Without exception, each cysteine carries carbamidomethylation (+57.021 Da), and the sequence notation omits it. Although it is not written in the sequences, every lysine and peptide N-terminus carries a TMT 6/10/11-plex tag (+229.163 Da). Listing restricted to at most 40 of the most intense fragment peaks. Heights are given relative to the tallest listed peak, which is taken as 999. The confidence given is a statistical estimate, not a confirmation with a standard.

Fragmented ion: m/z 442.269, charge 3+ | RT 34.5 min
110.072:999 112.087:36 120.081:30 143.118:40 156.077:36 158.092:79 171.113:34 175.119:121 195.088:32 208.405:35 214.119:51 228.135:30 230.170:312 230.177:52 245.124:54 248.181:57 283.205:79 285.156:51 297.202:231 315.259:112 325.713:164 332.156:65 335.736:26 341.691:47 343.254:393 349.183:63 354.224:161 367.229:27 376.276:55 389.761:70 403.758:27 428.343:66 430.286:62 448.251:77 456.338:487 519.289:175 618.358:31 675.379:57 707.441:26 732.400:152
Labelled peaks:
y1: 175.119
y3: 349.183
y4: 448.251
y5: 519.289
y6: 618.358
y7: 675.379
y8: 732.400
b1: 343.254
b2: 456.338
b3^2: 297.202
b4^2: 325.713
b5: 707.441
b5^2: 354.224
b6^2: 403.758
y1-NH3: 158.092
y2-NH3: 245.124
y3-NH3: 332.156
a1: 315.259
a2: 428.343
internal VA-CO: 143.118
internal VA: 171.113
internal HG: 195.088
internal GGV: 214.119
internal GVA: 228.135
internal GGVA: 285.156
immonium H: 110.072
immonium R-NH3: 112.087
intact tag: 230.170
Putative peptide: LLHGGVAVSSR (99%)
Modifications: only the fixed ones; Elemental formula: C55[13C]4H102N17[15N]O16; Explained intensity: 88%; Neutral mass: 1323.785 Da

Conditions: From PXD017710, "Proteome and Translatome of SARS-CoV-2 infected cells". The origin of the sample is Homo sapiens. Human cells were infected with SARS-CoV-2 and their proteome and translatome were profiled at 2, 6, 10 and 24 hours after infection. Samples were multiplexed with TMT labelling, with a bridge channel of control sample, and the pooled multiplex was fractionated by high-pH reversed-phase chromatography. Recorded for this sample: run type: fraction series; material: cells; fraction: 8. Protein cleavage by trypsin. Precursors were fragmented using HCD; instrument: Q Exactive HF.